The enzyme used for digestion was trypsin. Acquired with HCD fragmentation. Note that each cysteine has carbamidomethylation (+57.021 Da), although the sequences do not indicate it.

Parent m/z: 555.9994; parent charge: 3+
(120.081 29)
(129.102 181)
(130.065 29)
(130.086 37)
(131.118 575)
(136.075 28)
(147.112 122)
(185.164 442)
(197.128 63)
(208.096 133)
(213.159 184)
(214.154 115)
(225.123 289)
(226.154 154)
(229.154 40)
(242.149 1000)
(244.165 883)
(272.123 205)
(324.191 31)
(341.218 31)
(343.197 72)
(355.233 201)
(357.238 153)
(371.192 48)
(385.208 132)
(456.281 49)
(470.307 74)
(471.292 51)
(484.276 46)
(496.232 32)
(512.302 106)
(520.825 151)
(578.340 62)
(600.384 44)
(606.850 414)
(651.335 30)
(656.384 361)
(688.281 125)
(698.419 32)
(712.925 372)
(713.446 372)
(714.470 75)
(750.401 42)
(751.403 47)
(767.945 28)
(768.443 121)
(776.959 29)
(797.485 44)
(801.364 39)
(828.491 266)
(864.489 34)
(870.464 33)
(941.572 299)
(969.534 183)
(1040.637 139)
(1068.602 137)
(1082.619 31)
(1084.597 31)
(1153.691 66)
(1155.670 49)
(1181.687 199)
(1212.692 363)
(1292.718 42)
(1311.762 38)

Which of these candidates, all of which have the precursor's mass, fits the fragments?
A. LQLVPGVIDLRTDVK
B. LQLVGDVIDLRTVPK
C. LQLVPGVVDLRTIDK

Candidate B, LQLVGDVIDLRTVPK. Matches among the b and y ions: 9 for A, 19 for B and 9 for C.

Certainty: 99%
Fragment annotation: 129.102: y(1)-H2O, 130.086: y(1)-NH3, 147.112: y(1), 185.164: internal-LV-CO, 197.128: internal-VP, 213.159: internal-LV, 214.154: a(2), 225.123: b(2)-NH3, 226.154: y(2)-H2O, 242.149: b(2), 244.165: y(2), 272.123: internal-VGD, 341.218: internal-QLV, 355.233: b(3), 357.238: y(6)(2+), 371.192: internal-VGDV, 385.208: internal-LVGD, 470.307: internal-LRTV, 471.292: y(8)(2+), 520.825: y(9)(2+), 578.340: y(10)(2+), 600.384: y(5), 606.850: y(11)(2+), 656.384: y(12)(2+), 712.925: y(13)(2+), 767.945: y(14)-H2O(2+), 768.443: y(14)-NH3(2+), 776.959: y(14)(2+), 828.491: y(7), 941.572: y(8), 1040.637: y(9), 1155.670: y(10), 1212.692: y(11), 1311.762: y(12)